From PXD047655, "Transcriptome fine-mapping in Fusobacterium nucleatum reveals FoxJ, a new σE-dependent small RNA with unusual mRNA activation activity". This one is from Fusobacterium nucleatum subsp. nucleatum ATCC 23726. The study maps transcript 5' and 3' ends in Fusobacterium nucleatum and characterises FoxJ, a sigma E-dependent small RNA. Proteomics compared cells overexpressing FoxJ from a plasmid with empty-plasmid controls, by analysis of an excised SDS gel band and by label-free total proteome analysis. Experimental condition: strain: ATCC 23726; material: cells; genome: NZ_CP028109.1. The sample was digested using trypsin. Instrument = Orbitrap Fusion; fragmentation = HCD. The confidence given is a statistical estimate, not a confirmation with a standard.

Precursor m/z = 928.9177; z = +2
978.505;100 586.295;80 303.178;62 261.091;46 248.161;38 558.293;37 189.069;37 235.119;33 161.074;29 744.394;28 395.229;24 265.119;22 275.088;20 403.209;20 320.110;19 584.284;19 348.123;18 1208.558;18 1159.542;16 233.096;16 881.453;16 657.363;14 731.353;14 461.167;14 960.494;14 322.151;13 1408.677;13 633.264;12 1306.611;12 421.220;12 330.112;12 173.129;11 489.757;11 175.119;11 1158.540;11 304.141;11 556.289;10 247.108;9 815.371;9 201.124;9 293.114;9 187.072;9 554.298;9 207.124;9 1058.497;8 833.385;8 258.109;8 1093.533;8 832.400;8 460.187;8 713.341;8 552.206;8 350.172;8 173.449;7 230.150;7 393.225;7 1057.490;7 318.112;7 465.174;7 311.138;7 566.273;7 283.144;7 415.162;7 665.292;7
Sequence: GMMESLDDPHSVYFTK (confident)
Mods: none
Molecular formula: C81H121N19O27S2
Monoisotopic mass: 1855.8121 Da
Error: +4.7 ppm
Explained intensity: 48%
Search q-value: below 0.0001
Observed mass: 1855.821 Da
Explained peaks:
m/z 161.074: a2
m/z 189.069: b2
m/z 230.150: y2-H2O
m/z 248.161: y2
m/z 304.141: internal-PHS-H2O
m/z 320.110: b3
m/z 322.151: internal-PHS
m/z 330.112: internal-MES-H2O
m/z 348.123: internal-MES
m/z 350.172: internal-SVY
m/z 395.229: y3
m/z 421.220: internal-PHSV
m/z 465.174: internal-DDPH
m/z 489.757: y8(2+)
m/z 558.293: y4
m/z 584.284: internal-PHSVY
m/z 657.363: y5
m/z 731.353: internal-PHSVYF
m/z 744.394: y6
m/z 881.453: y7
m/z 960.494: y8-H2O
m/z 978.505: y8
m/z 1093.533: y9
m/z 1208.558: y10
m/z 1408.677: y12